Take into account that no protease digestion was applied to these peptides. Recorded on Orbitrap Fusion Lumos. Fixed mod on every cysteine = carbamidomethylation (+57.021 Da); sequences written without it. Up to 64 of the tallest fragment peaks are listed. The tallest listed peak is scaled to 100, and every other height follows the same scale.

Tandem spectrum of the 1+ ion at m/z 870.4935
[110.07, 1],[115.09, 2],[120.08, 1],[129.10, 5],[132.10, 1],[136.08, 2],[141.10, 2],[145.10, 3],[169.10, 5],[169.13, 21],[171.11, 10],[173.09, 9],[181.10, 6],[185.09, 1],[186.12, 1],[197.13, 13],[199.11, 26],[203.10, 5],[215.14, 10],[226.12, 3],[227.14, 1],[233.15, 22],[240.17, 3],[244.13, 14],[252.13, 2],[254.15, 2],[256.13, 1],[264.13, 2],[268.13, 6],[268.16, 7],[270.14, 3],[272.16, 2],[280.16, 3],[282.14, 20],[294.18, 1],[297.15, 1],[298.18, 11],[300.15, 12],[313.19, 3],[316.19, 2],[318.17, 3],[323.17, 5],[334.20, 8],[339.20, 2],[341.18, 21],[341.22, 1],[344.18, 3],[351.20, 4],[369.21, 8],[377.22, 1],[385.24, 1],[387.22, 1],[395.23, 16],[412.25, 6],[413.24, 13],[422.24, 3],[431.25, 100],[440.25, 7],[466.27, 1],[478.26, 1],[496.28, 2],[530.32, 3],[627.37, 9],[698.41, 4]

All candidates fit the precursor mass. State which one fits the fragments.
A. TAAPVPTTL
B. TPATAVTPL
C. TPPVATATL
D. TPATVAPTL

TAAPVPTTL, listed as A.

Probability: 98%
Peaks accounted for:
132.10 y1
141.10 internal AP-CO
145.10 a2
169.10 internal AP
169.13 internal PV-CO
171.11 internal PT-CO
173.09 b2
181.10 internal PT-H2O
185.09 internal TT-H2O
197.13 internal PV
199.11 internal PT
203.10 internal TT
215.14 y2-H2O
233.15 y2
244.13 b3
268.16 internal APV
280.16 internal VPT-H2O
282.14 internal PTT-H2O
294.18 internal PVP
298.18 internal VPT
300.15 internal PTT
313.19 a4
316.19 y3-H2O
323.17 b4-H2O
334.20 y3
339.20 internal AAPV
341.18 b4
395.23 internal PVPT
412.25 a5
413.24 y4-H2O
422.24 b5-H2O
431.25 y4
440.25 b5
496.28 internal PVPTT
530.32 y5
627.37 y6
698.41 y7